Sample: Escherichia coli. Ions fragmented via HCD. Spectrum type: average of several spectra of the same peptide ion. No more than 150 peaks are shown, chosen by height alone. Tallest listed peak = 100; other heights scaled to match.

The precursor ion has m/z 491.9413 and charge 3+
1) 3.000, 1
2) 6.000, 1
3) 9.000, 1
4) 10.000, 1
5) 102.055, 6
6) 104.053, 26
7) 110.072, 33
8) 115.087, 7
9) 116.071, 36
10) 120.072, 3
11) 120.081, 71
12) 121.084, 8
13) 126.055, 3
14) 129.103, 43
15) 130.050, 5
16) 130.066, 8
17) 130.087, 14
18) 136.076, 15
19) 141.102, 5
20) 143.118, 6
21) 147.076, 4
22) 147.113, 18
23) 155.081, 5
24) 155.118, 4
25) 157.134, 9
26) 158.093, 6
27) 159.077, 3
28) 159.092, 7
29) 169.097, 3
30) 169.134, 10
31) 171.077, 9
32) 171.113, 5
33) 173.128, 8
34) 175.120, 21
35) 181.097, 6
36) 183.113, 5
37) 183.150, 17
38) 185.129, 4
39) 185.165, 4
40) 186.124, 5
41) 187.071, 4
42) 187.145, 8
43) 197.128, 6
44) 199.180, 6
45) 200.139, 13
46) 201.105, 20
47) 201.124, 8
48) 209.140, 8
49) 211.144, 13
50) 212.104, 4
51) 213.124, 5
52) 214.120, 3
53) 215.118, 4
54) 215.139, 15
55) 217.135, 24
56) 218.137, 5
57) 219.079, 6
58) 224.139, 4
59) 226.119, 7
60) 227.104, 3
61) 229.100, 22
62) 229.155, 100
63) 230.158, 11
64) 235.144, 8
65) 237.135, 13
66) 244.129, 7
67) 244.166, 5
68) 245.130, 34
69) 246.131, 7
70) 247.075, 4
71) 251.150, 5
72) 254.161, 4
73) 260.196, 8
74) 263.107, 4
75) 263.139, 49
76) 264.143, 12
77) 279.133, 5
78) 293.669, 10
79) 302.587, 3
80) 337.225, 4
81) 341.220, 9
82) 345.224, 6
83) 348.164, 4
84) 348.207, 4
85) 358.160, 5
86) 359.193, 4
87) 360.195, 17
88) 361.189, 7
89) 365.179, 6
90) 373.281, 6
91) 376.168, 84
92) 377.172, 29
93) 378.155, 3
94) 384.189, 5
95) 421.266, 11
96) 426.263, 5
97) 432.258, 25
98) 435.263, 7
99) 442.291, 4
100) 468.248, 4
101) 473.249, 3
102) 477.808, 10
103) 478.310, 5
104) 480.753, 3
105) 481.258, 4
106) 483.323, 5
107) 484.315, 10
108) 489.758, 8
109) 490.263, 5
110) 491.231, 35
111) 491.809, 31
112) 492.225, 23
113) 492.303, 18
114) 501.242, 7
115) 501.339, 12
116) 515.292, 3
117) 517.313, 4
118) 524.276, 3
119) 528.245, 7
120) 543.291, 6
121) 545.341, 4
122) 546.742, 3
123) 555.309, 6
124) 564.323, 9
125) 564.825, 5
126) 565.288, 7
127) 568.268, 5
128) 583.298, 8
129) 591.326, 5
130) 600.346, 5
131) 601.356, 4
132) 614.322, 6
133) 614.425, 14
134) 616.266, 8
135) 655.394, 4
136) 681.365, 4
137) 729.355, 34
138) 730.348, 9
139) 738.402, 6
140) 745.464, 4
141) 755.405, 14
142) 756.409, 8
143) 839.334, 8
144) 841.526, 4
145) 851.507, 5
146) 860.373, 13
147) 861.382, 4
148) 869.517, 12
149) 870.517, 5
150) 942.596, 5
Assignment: LGRDTADMIQLIK
Match probability: 0.99
Formula: C63H112N18O20S | Bonds covered: 9 of 12 | Protein match: Transposon gamma-delta resolvase (tnpR, P03012) | Residues whose order the peaks leave open: L1-G2, R3-T5
Assignments: b5-H2O²⁺ at 263.139 | y1-H2O at 129.103 | b7 at 729.355 | imm(M) at 104.053 | y1 at 147.113 | y5 at 614.425 | y1-NH3 at 130.087 | y4 at 501.339 | y4-NH3 at 484.315 | b7 M+1 at 730.348 | y2 at 260.196 | y3²⁺ at 187.145 | b6 at 614.322 | a2 at 143.118 | b7²⁺ at 365.179 | b5 at 543.291 | y3 at 373.281 | b2 at 171.113 | y4-H2O at 483.323 | y6 at 745.464 | a5 at 515.292